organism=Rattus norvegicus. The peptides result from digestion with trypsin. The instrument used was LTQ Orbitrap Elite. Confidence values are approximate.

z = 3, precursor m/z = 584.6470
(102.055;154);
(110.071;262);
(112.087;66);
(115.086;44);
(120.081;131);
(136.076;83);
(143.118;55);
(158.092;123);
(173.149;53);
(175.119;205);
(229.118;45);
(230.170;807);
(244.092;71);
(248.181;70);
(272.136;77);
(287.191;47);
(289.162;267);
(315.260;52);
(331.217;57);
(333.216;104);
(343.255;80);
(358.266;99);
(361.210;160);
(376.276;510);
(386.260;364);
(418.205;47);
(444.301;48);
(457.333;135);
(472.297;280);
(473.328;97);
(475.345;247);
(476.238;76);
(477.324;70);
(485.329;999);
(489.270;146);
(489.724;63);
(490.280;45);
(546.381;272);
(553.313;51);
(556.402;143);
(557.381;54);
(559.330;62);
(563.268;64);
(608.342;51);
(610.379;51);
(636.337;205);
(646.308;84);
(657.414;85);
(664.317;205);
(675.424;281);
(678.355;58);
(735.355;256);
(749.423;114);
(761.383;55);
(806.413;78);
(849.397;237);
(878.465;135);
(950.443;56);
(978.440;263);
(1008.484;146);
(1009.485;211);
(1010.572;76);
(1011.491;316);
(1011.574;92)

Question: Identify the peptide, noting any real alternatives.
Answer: [+229.1629]-MDSTANEVEAVK[+229.1629] (99%)

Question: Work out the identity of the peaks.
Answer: 376.276 -> y1, 475.345 -> y2, 546.381 -> y3, 675.424 -> y4, 361.210 -> b1, 476.238 -> b2, 563.268 -> b3, 664.317 -> b4, 735.355 -> b5, 849.397 -> b6, 978.440 -> b7, 358.266 -> y1-H2O, 457.333 -> y2-H2O, 657.414 -> y4-H2O, 646.308 -> b4-H2O, 333.216 -> a1, 950.443 -> a7, 102.055 -> imm(E), 230.170 -> whole tag

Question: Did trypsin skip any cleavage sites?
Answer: Missed sites: 0.

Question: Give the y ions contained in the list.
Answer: y1, y2, y3 and y4.